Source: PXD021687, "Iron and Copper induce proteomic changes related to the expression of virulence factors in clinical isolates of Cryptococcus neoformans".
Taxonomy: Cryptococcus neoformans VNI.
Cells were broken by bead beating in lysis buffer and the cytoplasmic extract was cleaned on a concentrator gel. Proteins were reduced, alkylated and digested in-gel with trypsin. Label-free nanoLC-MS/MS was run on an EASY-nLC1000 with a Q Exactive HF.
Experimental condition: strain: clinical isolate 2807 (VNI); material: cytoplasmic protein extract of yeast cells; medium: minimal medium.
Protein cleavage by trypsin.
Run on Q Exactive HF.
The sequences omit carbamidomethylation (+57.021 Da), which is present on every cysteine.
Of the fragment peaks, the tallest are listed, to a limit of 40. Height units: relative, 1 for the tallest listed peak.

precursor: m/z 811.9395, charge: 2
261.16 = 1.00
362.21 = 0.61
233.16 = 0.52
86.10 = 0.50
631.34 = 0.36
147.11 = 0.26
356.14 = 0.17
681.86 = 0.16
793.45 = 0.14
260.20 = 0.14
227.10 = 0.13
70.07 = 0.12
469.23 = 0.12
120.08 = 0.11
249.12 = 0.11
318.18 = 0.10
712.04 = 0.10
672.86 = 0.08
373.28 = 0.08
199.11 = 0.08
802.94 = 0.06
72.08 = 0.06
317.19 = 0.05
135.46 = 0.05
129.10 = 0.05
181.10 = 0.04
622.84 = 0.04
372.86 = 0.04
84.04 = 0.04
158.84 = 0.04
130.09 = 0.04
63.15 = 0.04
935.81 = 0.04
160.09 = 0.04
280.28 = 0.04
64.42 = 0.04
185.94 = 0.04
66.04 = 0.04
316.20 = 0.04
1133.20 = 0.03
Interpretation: IFTPEEISSM[Oxidation]VLIK, fairly confident
Error: +0.5 ppm | Bonds covered: 6 of 13 | Protein's organism: Cryptococcus neoformans | Precursor neutral mass: 1621.864 Da
Fragment annotation:
- b2, 261.16
- b3, 362.21
- a2, 233.16
- imm. L/I, 86.10
- y11 2+, 631.34
- y1, 147.11
- int. PEE, 356.14
- y12 2+, 681.86
- y7, 793.45
- y2, 260.20
- int. PE, 227.10
- imm. P, 70.07
- int. PEEI, 469.23
- imm. F, 120.08
- int. FT, 249.12
- y12-H2O 2+, 672.86
- y3, 373.28
- int. TP, 199.11
- precursor-H2O 2+, 802.94
- imm. V, 72.08
- y1-H2O, 129.10
- int. TP-H2O, 181.10
- imm. E-H2O, 84.04
- y1-NH3, 130.09